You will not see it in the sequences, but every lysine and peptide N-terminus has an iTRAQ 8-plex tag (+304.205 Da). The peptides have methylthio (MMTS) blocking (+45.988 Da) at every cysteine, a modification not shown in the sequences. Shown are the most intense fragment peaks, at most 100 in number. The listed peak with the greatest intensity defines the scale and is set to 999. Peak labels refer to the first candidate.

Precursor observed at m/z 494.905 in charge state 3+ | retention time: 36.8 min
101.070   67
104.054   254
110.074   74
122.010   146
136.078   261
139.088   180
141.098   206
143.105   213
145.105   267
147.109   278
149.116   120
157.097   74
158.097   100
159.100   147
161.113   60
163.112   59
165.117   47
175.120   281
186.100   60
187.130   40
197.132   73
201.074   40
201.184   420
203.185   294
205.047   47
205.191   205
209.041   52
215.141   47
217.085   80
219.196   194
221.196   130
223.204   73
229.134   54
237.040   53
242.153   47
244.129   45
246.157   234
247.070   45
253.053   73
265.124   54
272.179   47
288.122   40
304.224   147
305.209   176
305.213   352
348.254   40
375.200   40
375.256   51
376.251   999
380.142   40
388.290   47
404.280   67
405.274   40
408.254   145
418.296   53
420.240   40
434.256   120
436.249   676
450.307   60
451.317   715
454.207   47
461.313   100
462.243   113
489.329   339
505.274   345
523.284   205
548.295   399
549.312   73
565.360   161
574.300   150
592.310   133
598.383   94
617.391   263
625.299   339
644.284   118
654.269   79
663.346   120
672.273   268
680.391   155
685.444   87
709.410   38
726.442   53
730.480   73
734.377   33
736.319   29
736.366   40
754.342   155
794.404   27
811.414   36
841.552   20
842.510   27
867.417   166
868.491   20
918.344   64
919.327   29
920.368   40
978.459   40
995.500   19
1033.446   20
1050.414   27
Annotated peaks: 104.054 immonium M, 305.213 intact tag, 408.254 a1, 436.249 b1, 451.317 y1, 505.274 b2-H2O, 523.284 b2, 565.360 y2, 644.284 a3, 654.269 b3-H2O, 672.273 b3, 680.391 y3, 794.404 y4-NH3, 811.414 y4, 918.344 b5
Proposed sequence: MSCMDNK (0.99)
Chemical formula: C45[13C]14H103N15[15N]2O18S4
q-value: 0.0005
Protein match: Filamin-A (FLNA, P21333)
Residues whose order the peaks leave open: none

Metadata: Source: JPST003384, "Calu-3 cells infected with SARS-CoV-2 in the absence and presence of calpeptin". This one is from Homo sapiens. Digestion of the proteins employed trypsin. The experiment used TripleTOF 5600 as its mass spectrometer.